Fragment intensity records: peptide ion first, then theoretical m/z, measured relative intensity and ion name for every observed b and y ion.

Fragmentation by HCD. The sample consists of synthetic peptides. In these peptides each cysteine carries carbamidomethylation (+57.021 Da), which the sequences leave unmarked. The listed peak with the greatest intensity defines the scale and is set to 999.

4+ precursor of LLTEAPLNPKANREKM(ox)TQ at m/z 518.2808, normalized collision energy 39
147.0764	827	y1
227.1754	999	b2
248.1241	482	y2
328.2231	69	b3
395.1595	103	y3
406.8802	69	y10+++
497.2427	69	y8++
514.9401	310	y13+++
523.2545	69	y4
538.6191	69	y14+++
561.2902	207	y9++
574.8373	138	b11++
609.8166	999	y10++
666.8381	448	y11++
723.3801	241	y12++
771.9065	551	y13++
807.4250	241	y14++
922.4411	138	y7
993.4782	276	y8
1121.5731	103	y9
1148.6674	34	b11
1218.6260	517	y10
1332.6688	69	y11
1445.7529	34	y12

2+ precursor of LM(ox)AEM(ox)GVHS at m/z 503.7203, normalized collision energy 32
243.1088	729	y2
261.1267	519	b2
332.1638	80	b3
399.1987	160	y4
447.1782	280	y8++
546.2341	210	y5
675.2767	230	y6
746.3138	999	y7
893.3492	240	y8

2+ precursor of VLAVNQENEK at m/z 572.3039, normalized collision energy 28
147.1128	20	y1
213.1598	390	b2
284.1969	250	b3
381.1748	20	y6++
383.2653	30	b4
390.1983	40	y3
430.7090	30	y7++
466.2276	30	y8++
519.2409	50	y4
522.7697	50	y9++
647.2995	60	y5
761.3424	460	y6
860.4108	300	y7
931.4479	999	y8
1044.5320	110	y9

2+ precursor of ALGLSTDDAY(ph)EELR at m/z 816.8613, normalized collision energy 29
175.1190	80	y1
185.1284	150	b2
242.1499	629	b3
288.2030	50	y2
355.2340	80	b4
442.2660	30	b5
546.2882	30	y4
596.2319	30	y9++
639.7479	80	y10++
696.2900	40	y11++
724.8007	70	y12++
781.3427	30	y13++
789.3179	140	y5
860.3550	190	y6
975.3819	280	y7
1090.4088	450	y8
1191.4565	539	y9
1278.4885	999	y10
1391.5726	40	y11
1448.5941	210	y12

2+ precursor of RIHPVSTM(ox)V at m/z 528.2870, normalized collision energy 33
118.0863	30	y1
252.6557	50	b4++
265.1216	380	y2
270.1924	70	b2
302.1899	250	b5++
345.7059	150	b6++
366.1693	120	y3
396.2298	150	b7++
407.2514	999	b3
450.2364	20	y8++
453.2014	80	y4
469.7475	120	b8++
504.3041	40	b4
552.2698	10	y5
603.3726	569	b5
649.3225	210	y6
690.4045	170	b6
786.3815	20	y7
791.4523	220	b7
938.4877	70	b8

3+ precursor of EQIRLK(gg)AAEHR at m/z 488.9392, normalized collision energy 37
175.1190	759	y1
256.6324	50	y4++
258.1085	130	b2
312.1779	989	y2
441.2205	330	y3
512.2576	529	y4
527.2936	40	b4
547.8125	519	y8++
583.2947	999	y5
604.3546	849	y9++
668.3839	180	y10++
825.4326	120	y6
938.5167	130	y7
1024.5898	60	b8

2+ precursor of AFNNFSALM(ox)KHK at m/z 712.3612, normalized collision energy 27
147.1128	210	y1
219.1128	350	b2
284.1717	440	y2
333.1557	200	b3
412.2667	170	y3
447.1987	310	b4
489.2655	60	y8++
546.2869	190	y9++
559.3021	170	y4
594.2671	320	b5
603.3084	849	y10++
639.3084	200	b11++
676.8427	280	y11++
743.4233	260	y6
752.3362	60	b7
830.4553	999	y7
865.4203	40	b8
977.5237	420	y8
1012.4557	70	b9
1091.5667	260	y9
1140.5507	70	b10
1205.6095	210	y10

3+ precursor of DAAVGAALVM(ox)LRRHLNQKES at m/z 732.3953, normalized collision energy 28
187.0713	260	b2
258.1085	539	b3
357.1768	100	b4
414.1983	20	b5
485.2354	20	b6
763.9146	30	y12++
820.4567	50	y13++
855.9752	120	y14++
891.4938	110	y15++
916.9992	20	b17++
920.0045	999	y16++
969.5387	310	y17++
981.0467	20	b18++
1005.0573	130	y18++

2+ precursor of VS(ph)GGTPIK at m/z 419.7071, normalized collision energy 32
147.1128	340	y1
260.1969	70	y2
267.0740	50	b2
357.2496	999	y3
458.2973	100	y4
482.1646	20	b5
515.3188	100	y5
572.3402	210	y6
739.3386	120	y7

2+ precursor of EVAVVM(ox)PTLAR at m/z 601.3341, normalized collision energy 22
175.1190	20	y1
229.1183	220	b2
246.1561	40	y2
300.1554	330	b3
352.6916	40	y6++
359.2401	20	y3
399.2238	320	b4
402.2258	230	y7++
451.7600	150	y8++
487.2786	400	y9++
498.2922	130	b5
536.8128	30	y10++
557.3406	759	y5
645.3276	120	b6
704.3760	649	y6
803.4444	999	y7
902.5128	230	y8
973.5499	350	y9

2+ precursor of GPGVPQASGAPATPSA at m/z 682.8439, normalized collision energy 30
155.0815	20	b2
177.0870	90	y2
212.1030	50	b3
274.1397	999	y3
311.1714	90	b4
375.1874	70	y4
536.2827	20	b6
543.2773	100	y6
607.3198	30	b7
694.3519	20	b8
751.3734	10	b9
822.4105	160	b10
990.5003	60	b12
1054.5164	30	y12
1091.5480	200	b13

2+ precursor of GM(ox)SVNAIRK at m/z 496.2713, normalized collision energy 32
147.1128	170	y1
205.0641	350	b2
292.0962	130	b3
303.2139	110	y2
394.2429	160	y7++
416.2980	120	y3
467.7606	110	y8++
487.3351	290	y4
601.3780	879	y5
700.4464	300	y6
787.4785	999	y7